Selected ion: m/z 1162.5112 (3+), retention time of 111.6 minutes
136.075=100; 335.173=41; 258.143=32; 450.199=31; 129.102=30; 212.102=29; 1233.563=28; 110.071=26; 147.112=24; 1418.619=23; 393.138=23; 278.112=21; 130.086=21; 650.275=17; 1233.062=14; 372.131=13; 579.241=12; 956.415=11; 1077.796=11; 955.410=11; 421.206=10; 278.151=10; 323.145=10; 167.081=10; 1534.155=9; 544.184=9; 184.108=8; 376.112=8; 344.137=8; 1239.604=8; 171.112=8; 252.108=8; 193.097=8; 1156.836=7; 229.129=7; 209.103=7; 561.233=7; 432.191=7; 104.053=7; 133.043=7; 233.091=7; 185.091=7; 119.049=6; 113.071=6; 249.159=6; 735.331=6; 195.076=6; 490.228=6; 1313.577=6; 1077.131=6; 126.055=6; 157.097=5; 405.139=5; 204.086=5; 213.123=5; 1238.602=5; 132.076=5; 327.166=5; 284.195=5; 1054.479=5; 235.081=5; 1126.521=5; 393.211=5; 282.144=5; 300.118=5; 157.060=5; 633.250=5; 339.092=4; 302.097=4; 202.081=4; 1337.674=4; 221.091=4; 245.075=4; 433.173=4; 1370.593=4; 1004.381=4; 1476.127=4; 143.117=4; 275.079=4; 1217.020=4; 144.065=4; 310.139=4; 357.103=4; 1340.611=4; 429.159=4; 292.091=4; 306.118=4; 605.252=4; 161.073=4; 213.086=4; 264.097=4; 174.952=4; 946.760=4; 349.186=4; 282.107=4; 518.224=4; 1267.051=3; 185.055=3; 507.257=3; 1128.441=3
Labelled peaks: y1+ 147.112; y2+ 278.151; y3+ 335.173; y4+ 450.199; y5+ 579.241; y7+ 735.331; y9+ 955.410; y10+ 1054.479; y12+ 1238.602; y13+ 1337.674; y23++ 1233.062; y26++ 1418.619; y27++ 1476.127; b3+ 258.143; b4+ 421.206; b6+ 650.275; y1-H2O+ 129.102; y1-NH3+ 130.086; y4-H2O+ 432.191; y4-NH3+ 433.173; y5-H2O+ 561.233; b5-NH3+ 518.224; b6-NH3+ 633.250; b9-NH3+ 1004.381; a4+ 393.211; precursor-NH3+++ 1156.836; internal-GI-CO 143.117; internal-VG 157.097; internal-PS-H2O 167.081; internal-GI 171.112; internal-PN-CO 184.108; internal-PS 185.091; internal-GY-CO 193.097; internal-HA 209.103; internal-PN 212.102; internal-DP 213.086; internal-GY 221.091; internal-DE 245.075; internal-NH 252.108; internal-NC[+57.0215] 275.079; internal-YN 278.112; internal-PSD-H2O 282.107; internal-AVL 284.195; internal-PSD 300.118; internal-EN[+0.9840]G 302.097; internal-NHA 323.145; internal-PNC[+57.0215] 372.131; internal-YND 393.138; internal-PSDE 429.159; internal-PSDED 544.184; immonium M 104.053; immonium H 110.071; immonium C(cam) 133.043; immonium Y 136.075; y9+ iso1 956.415; y23++ iso1 1233.563; y12+ iso1 1239.604
Best match: SGIYNDPNC[+57.0215]PSDEDYVNHAVLAVGYGVEN[+0.9840]GMK
Certainty: very likely, 90%
Molecular formula: C149H221N39O54S2 | Explained intensity: 77% | Bonds covered: 15 of 31 | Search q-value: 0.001 | Order taken from the database: S1-I3, P7-C9, P10-A19, L21-A22, G24-Y25, G26-V27

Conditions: Organism(s): Brugia malayi. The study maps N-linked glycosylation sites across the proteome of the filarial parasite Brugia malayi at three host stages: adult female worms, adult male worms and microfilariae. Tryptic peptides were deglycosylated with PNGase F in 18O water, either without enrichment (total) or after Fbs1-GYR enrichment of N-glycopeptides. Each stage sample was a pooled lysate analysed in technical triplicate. Sample conditions: material: microfilariae; time: microfilariae; treatment: PNGase F deglycosylation in 18O water; extract: total tryptic peptides (no enrichment). Proteins were digested with trypsin. MS2 spectra: HCD, acquired on Q Exactive.